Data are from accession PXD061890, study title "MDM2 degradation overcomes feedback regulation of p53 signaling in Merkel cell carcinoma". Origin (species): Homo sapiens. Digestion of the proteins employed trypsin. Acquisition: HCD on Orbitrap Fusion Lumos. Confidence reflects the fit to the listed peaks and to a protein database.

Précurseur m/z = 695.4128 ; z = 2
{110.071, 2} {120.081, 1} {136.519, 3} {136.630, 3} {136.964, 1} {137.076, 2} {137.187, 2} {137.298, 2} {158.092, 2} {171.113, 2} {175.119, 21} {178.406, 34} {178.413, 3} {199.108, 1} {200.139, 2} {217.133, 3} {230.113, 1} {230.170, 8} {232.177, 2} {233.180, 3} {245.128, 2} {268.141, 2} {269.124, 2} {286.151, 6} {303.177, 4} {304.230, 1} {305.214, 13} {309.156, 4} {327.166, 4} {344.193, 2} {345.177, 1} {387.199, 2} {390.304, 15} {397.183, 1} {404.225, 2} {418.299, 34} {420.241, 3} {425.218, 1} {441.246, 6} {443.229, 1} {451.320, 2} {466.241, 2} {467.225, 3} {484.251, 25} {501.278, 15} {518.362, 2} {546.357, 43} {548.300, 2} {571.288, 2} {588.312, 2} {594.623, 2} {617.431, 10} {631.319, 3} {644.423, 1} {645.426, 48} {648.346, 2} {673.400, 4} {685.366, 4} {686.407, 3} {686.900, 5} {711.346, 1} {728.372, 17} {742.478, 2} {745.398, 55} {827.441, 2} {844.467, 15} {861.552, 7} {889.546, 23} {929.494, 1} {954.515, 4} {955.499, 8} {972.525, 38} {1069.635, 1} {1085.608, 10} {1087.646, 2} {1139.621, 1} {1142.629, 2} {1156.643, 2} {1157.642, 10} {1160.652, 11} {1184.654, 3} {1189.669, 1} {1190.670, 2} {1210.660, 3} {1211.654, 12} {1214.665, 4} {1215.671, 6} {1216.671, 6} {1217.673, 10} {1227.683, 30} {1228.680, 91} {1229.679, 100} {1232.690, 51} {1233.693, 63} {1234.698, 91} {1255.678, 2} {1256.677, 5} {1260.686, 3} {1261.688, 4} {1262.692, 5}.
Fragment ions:
- 120.081: imm F
- 158.092: y1-NH3
- 175.119: y1
- 286.151: y2-NH3
- 303.177: y2
- 305.214: intact tag
- 309.156: int. PTQ-H2O
- 327.166: int. PTQ
- 387.199: y3-NH3
- 390.304: a1
- 404.225: y3
- 418.299: b1
- 443.229: int. PFPT
- 484.251: y4-NH3
- 501.278: y4
- 518.362: a2
- 546.357: b2
- 571.288: int. PFPTQ
- 617.431: a3
- 631.319: y5-NH3
- 645.426: b3
- 648.346: y5
- 686.407: precursor-H2O++
- 686.900: precursor-NH3++
- 728.372: y6-NH3
- 742.478: b4
- 745.398: y6
- 827.441: y7-NH3
- 844.467: y7
- 861.552: a5
- 889.546: b5
- 954.515: y8-H2O
- 955.499: y8-NH3
- 972.525: y8
- 1069.635: b7-H2O
- 1087.646: b7
Candidate: (tmtpro)-IQVPFPTQR
Est. probability: 99%
Modified residues: a TMTpro tag on the N-terminus
Formula: C58[13C]7H105N15[15N]2O16
Mass error: +0.7 ppm
Precursor neutral mass: 1388.811 Da